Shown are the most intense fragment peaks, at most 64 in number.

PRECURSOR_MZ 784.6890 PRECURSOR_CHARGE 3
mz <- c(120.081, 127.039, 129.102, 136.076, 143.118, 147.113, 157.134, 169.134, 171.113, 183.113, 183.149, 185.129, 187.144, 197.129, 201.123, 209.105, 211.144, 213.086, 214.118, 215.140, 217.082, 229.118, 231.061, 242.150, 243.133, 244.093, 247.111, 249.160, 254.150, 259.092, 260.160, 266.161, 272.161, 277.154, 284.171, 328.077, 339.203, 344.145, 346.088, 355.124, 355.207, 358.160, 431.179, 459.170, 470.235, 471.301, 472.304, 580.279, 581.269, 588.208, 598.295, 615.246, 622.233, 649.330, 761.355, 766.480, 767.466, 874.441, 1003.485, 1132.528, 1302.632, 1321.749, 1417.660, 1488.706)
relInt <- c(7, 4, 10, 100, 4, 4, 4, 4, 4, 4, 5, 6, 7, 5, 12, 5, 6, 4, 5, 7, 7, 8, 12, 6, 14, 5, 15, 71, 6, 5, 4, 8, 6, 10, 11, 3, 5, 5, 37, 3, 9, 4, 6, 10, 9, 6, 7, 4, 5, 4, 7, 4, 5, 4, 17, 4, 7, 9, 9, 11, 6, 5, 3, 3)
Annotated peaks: 147.113 y1, 284.171 y2, 355.207 y3, 470.235 y4, 598.295 y5, 761.355 y6, 874.441 y7, 1003.485 y8, 1132.528 y9, 1302.632 y11, 1417.660 y12, 1488.706 y13, 277.154 b2, 622.233 b5, 129.102 y1-H2O, 266.161 y2-H2O, 580.279 y5-H2O, 581.269 y5-NH3, 249.160 a2, 143.118 internal GL-CO, 171.113 internal GL, 201.123 internal ID-CO, 209.105 internal AH, 215.140 internal IE-CO, 229.118 internal ID, 231.061 internal DD, 243.133 internal IE, 244.093 internal QD, 259.092 internal EE, 344.145 internal IDD, 346.088 internal DDD, 358.160 internal DIE, 459.170 internal IDDD, 136.076 Imm-Y
Peptide candidates:
1. YIDDDIEADGLEELYQDAHK (confident, 99%)
Mods: none
Precursor error: +0.4 ppm
Matched intensity: 73%
Backbone bonds with an ion: 14 of 19
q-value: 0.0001
From protein: 60S ribosomal protein (AA0117_g7267, A0A177DFZ5)
Residues: 229-248
Cleavage: one end was not made by the enzyme

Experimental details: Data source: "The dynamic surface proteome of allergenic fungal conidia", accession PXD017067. Live conidia washed in ammonium bicarbonate, shaved with trypsin for 5 min, filtered and dried; secreted proteins purified by C4 SPE and digested. Nano-RSLC C18 reversed-phase, Q Exactive Plus/HF, positive mode, Top10 DDA with HCD. Digested with trypsin.